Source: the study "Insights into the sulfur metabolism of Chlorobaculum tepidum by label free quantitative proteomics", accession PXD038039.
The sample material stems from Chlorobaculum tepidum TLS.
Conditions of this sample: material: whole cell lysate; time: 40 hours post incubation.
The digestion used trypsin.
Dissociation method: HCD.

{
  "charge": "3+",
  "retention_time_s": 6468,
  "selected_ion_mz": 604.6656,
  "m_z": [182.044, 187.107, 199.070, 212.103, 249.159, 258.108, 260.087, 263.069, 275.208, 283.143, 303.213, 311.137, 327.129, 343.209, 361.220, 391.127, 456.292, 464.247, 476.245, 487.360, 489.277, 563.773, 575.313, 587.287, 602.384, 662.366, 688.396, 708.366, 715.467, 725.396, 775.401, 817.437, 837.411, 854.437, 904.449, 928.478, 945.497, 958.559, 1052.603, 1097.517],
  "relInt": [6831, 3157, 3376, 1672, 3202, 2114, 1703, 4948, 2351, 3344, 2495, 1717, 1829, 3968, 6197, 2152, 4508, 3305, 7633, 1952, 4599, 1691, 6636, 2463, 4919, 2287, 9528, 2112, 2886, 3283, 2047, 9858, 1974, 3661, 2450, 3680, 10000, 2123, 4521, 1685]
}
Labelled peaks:
  275.21 y(2) +KK
  487.36 y(4) +VL
  602.38 y(5) +D
  715.47 y(6) +L
  958.56 y(8) +NE
  187.11 b(2) +SV
  343.21 b(3) +R
  456.29 b(4) +I
  725.40 b(7) +PN[Deamidated]G
  854.44 b(8) +E
  1097.52 b(10) +NE
  708.37 b(7)-17
  837.41 b(8)-17
Possible peptides: {"SVRIPN[Deamidated]GENELDVLKK": 0.80, "none of these": 0.20}
Measured neutral mass: 1810.975 Da